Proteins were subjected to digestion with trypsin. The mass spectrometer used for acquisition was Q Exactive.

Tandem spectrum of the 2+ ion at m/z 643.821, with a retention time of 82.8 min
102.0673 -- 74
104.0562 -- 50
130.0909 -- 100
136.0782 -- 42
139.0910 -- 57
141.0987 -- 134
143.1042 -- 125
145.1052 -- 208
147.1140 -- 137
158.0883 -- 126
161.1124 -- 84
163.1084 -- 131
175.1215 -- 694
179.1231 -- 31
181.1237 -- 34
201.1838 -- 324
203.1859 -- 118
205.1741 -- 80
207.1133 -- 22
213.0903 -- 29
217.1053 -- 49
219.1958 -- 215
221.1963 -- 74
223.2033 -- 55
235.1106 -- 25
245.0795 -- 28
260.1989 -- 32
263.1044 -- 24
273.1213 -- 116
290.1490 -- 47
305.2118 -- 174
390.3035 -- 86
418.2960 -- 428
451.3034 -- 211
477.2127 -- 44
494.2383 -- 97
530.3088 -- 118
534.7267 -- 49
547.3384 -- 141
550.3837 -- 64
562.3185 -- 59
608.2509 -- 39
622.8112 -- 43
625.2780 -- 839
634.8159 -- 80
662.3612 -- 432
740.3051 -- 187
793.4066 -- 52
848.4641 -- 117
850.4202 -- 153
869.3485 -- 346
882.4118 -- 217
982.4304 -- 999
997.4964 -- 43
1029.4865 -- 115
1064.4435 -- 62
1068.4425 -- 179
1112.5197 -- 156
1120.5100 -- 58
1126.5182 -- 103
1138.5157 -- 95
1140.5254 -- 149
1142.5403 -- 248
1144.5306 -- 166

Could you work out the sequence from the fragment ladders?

At charge 2+, a precursor m/z of 643.821 gives a neutral mass of 1285.627 Da.

y-ion series, C-terminus onward, starting at 19.018 (water plus a proton):
y1 175.1215: +156.1037 = R
y2 290.1490: +115.0275 = D
y4 494.2383: +204.0893 = maybe F + G; order not shown
y5 625.2780: +131.0397 = M
y6 740.3051: +115.0271 = D
y7 869.3485: +129.0434 = E
Step from the last y ion to MH+: 417.29 = L/I with the terminal +304.21

The b ions, taken from the N-terminus, build up from a proton (1.007):
b1 418.2960: +417.2887 = L/I with the terminal +304.21
b2 547.3384: +129.0424 = E
b3 662.3612: +115.0228 = D
b4 793.4066: +131.0454 = M
b5 850.4202: +57.0136 = G
b6 997.4964: +147.0762 = F
b7 1112.5197: +115.0233 = D
Subtract the last b ion from the whole peptide (MH+, less water): 156.10 = R

The spectrum matches (+304.21)-LEDMGFDR, whose calculated mass is 1285.628 Da. Caveat: nothing in these steps tells L from I.

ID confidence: almost certain, 99%
What each peak is:
mz,ion
175.1215,y1
290.1490,y2
494.2383,y4
625.2780,y5
740.3051,y6
869.3485,y7
418.2960,b1
547.3384,b2
662.3612,b3
793.4066,b4
850.4202,b5
997.4964,b6
1112.5197,b7
273.1213,y2-17
477.2127,y4-17
608.2509,y5-17
390.3035,a1
634.8159,parent-18^2
263.1044,int FD
305.2118,tag ion